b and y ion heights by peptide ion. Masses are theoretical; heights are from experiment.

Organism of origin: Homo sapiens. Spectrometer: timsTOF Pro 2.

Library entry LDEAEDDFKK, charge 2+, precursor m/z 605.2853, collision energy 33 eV
229.118 100 b2
358.161 94 b3
422.276 94 y3
429.198 50 b4
537.303 99 y4
652.330 49 y5
781.373 80 y6
788.294 64 b7
852.410 87 y7
981.452 43 y8
1096.479 76 y9

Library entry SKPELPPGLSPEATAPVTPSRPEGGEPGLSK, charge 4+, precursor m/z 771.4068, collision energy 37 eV
234.145 55 y2
442.230 46 b4
501.303 39 y5
616.830 54 b12^2
652.348 52 b13^2
652.366 47 b6
655.839 72 y13^2
702.872 100 b14^2
706.362 97 y14^2
738.391 47 b15^2
755.897 63 y15^2
804.423 96 y16^2
806.441 46 b8
839.942 45 y17^2
890.465 45 y18^2
919.525 43 b9
925.984 49 y19^2
990.505 63 y20^2
1006.557 49 b10
1039.032 62 y21^2
1303.689 39 b13

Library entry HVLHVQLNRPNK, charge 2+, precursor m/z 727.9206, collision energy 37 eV
237.135 86 b2
350.219 73 b3
487.278 70 b4
514.310 70 y4
586.346 28 b5
628.353 38 y5
714.405 55 b6
741.437 73 y6
827.489 69 b7
869.495 29 y7
941.532 100 b8
968.564 59 y8
1097.633 22 b9
1105.623 55 y9
1218.707 51 y10